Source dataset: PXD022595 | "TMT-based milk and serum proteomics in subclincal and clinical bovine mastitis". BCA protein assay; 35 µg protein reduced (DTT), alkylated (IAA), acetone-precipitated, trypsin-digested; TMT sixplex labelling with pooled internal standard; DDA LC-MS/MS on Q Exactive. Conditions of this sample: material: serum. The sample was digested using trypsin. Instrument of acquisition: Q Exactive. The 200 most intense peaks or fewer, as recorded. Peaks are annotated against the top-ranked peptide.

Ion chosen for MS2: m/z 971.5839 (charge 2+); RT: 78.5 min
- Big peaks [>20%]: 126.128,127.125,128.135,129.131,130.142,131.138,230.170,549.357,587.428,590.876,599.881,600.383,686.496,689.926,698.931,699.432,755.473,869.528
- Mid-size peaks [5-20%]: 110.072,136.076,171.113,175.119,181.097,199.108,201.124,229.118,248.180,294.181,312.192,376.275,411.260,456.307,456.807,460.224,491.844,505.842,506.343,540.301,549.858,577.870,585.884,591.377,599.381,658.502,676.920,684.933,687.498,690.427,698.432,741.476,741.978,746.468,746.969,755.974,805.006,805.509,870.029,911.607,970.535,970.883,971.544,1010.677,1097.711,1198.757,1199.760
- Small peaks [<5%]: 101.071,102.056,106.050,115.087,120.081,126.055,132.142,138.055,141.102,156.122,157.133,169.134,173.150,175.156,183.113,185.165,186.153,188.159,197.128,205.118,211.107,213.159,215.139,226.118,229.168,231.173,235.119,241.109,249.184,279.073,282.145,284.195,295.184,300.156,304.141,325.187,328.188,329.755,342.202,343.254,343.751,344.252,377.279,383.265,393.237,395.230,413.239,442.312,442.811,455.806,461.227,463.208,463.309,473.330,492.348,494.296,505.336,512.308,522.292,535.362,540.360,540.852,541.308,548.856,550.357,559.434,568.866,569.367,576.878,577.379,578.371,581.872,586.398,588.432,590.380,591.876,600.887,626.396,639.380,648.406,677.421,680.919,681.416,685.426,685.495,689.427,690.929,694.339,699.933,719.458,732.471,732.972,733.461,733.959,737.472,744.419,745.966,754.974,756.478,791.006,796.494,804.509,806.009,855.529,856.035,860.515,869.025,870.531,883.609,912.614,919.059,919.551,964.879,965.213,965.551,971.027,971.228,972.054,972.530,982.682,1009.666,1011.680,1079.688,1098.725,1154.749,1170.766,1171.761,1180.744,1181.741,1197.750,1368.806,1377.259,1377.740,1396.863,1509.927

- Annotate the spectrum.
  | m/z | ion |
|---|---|
| 101.071 | immonium Q |
| 102.056 | immonium E |
| 106.050 | y1 |
| 126.128 | reporter ion |
| 127.125 | reporter ion |
| 128.135 | reporter ion |
| 129.131 | reporter ion |
| 130.142 | reporter ion |
| 131.138 | reporter ion |
| 132.142 | reporter ion isotope |
| 169.134 | int(VP-CO) |
| 171.113 | int(TP-CO) |
| 181.097 | int(TP-H2O) |
| 185.165 | int(LV-CO) |
| 197.128 | int(VP) |
| 199.108 | int(TP) |
| 201.124 | int(VE-CO) |
| 205.118 | y2 |
| 211.107 | int(VE-H2O) |
| 213.159 | int(LV) |
| 215.139 | int(TL) |
| 226.118 | int(PQ) |
| 229.118 | int(VE) |
| 230.170 | intact tag |
| 231.173 | intact tag isotope |
| 282.145 | int(TPT-H2O) |
| 294.181 | int(PTL-H2O) |
| 295.184 | int(PTL-H2O) isotope |
| 300.156 | int(TPT) |
| 312.192 | int(PTL) |
| 325.187 | int(VPQ) |
| 328.188 | int(VEV) |
| 342.202 | int(LVE) |
| 411.260 | int(PTLV) |
| 413.239 | int(TPTL) |
| 540.301 | int(PTLVE) |
| 541.308 | int(PTLVE) isotope |
| 559.434 | a1 |
| 587.428 | b1 |
| 588.432 | b1 isotope |
| 590.876 | b7-H2O++ |
| 591.377 | b7-H2O++ isotope |
| 591.876 | b7-H2O++ 2nd isotope |
| 599.881 | b7++ |
| 600.383 | b7++ isotope |
| 600.887 | b7++ 2nd isotope |
| 648.406 | b8++ |
| 658.502 | a2 |
| 686.496 | b2 |
| 687.498 | b2 isotope |
| 689.926 | b9-H2O++ |
| 690.427 | b9-H2O++ isotope |
| 690.929 | b9-H2O++ 2nd isotope |
| 698.931 | b9++ |
| 699.432 | b9++ isotope |
| 699.933 | b9++ 2nd isotope |
| 744.419 | y7 |
| 746.468 | b10-H2O++ |
| 746.969 | b10-H2O++ isotope |
| 755.473 | b10++ |
| 755.974 | b10++ isotope |
| 756.478 | b10++ 2nd isotope |
| 796.494 | b11-NH3++ |
| 805.006 | b11++ |
| 805.509 | b11++ isotope |
| 806.009 | b11++ 2nd isotope |
| 869.528 | b12++ |
| 870.029 | b12++ isotope |
| 870.531 | b12++ 2nd isotope |
| 883.609 | a4 |
| 911.607 | b4 |
| 912.614 | b4 isotope |
| 919.059 | b13++ |
| 982.682 | a5 |
| 1010.677 | b5 |
| 1011.680 | b5 isotope |
| 1079.688 | b6-H2O |
| 1097.711 | b6 |
| 1170.766 | a7 |
| 1171.761 | a7 isotope |
| 1180.744 | b7-H2O |
| 1181.741 | b7-H2O isotope |
| 1198.757 | b7 |
| 1199.760 | b7 isotope |
| 1396.863 | b9 |
| 1509.927 | b10 |

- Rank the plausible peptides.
  1) [TMT6plex]-K[TMT6plex]VPQVSTPTLVEVS, 0.99

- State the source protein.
  Albumin (ALB, P02769), residues 437 to 450 (not unique: other genes encoding it, 1).